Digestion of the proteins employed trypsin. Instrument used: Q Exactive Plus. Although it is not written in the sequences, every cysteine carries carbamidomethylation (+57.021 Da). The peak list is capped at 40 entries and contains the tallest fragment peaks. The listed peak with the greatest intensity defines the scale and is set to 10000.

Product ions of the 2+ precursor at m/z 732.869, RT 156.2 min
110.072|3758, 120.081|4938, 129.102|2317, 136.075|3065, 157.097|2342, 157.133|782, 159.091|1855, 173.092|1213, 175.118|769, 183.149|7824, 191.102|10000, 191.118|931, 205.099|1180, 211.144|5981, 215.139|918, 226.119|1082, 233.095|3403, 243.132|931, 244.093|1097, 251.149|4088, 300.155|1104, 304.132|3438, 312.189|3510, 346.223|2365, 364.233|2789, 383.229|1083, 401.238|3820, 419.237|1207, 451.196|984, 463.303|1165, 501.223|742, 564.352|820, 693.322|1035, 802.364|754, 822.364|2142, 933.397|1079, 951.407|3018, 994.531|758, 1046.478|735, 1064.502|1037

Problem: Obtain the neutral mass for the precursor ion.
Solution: Using (m/z − 1.00728) × 2, the mass is 1463.723 Da.

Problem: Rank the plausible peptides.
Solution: TMAFLEEELPITA
Estimated confidence: 0.99
Runners-up: none in contention

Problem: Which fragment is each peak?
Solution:
  191.10 y2
  183.15 LP-CO internal
  211.14 LP internal
  120.08 F immonium
  401.24 y4
  312.19 PIT internal
  304.13 b3
  233.10 b2
  951.41 b8
  822.36 b7
  173.09 y2-H2O
  205.10 a2
  383.23 y4-H2O
  933.40 b8-H2O
  1064.50 b9
  693.32 b6
  451.20 b4
  243.13 LE internal
  215.14 IT internal
  1046.48 b9-H2O

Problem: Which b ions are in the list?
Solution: b2, b3, b4, b6, b7, b8 and b9.

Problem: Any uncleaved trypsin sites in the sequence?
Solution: It has none.

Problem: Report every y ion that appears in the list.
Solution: y2 and y4.